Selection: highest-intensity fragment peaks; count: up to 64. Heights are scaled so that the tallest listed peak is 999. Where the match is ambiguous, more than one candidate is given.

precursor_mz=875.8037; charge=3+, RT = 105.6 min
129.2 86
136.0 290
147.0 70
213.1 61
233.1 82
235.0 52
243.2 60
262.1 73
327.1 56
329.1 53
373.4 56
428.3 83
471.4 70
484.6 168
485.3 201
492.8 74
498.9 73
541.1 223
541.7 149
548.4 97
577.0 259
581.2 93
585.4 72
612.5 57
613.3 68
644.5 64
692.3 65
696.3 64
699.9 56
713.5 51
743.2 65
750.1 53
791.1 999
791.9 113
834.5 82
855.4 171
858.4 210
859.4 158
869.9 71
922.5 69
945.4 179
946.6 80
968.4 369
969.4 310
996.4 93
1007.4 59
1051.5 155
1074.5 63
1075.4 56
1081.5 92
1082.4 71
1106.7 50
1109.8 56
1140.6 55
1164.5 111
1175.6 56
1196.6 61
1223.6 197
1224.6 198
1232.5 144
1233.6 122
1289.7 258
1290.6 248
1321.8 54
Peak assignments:
| m/z | ion |
|---|---|
| 136.0 | immonium Y |
| 147.0 | y1 |
| 428.3 | b7²⁺ |
| 541.1 | b9²⁺ |
| 577.0 | b10²⁺ |
| 612.5 | b11²⁺ |
| 692.3 | b6 |
| 855.4 | b7 |
| 858.4 | y8 |
| 945.4 | y9 |
| 946.6 | y9 iso1 |
| 968.4 | b8 |
| 1074.5 | y10 |
| 1081.5 | b9 |
| 1082.4 | b9 iso1 |
| 1175.6 | y11 |
| 1223.6 | b11 |
| 1232.5 | y12 |
| 1233.6 | y12 iso1 |
| 1289.7 | y13 |
| 1290.6 | y13 iso1 |
Best hit: MRYVAAYLLAALGGTESPTIADLTK 0.99
Chemical formula: C118H193N29O36S | Monoisotopic mass: 2624.3884 Da | Matched intensity: 41% | Bond coverage: 13 of 24 | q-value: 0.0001 | Observed mass: 2624.389 Da | Order taken from the database: M1-A6, P18-T24

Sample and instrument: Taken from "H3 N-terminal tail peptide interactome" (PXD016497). The sample was obtained from Xenopus laevis. Recorded for this sample: material: egg extract; extract: biotinylated H3.3 N-terminal tail peptide pull-down, streptavidin beads. Proteins were proteolysed with trypsin. Spectra were recorded on Orbitrap Fusion using HCD fragmentation. Low-resolution MS/MS; allow 0.5 m/z on fragment masses.